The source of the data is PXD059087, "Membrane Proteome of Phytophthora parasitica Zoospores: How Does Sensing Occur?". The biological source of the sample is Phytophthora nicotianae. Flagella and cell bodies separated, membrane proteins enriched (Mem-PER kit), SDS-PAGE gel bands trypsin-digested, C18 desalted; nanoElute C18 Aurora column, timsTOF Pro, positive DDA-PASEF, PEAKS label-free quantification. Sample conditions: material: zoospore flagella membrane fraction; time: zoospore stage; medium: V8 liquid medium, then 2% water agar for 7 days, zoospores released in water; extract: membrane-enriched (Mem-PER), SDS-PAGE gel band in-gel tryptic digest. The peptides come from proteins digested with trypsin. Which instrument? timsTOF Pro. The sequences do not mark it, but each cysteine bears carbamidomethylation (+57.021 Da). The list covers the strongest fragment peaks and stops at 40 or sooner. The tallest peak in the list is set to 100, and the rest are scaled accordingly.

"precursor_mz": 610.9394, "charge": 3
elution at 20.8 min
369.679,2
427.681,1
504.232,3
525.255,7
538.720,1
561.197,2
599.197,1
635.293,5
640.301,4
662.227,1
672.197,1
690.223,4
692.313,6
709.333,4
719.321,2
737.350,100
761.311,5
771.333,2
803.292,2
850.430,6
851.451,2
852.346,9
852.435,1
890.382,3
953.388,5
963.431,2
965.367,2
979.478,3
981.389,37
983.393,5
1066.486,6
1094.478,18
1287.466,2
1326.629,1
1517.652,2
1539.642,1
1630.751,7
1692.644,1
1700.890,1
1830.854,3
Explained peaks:
  640.301 y5
  737.350 y6
  850.430 y7
  979.478 y8
  1539.642 y13
  635.293 b5
  692.313 b6
  852.346 b7
  981.389 b8
  1094.478 b9
  953.388 a8
  1066.486 a9
  690.223 internal PDMGCE
Best match: KYPDMGCELPDYQSK (high)
Calculated mass: 1829.7964 Da
Mass error: -0.0 ppm
Share of listed intensity explained: 75%
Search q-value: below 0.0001
Observed mass: 1829.796 Da
Order not fixed by the main ion series: K1-Y2, P3-M5, D11-K15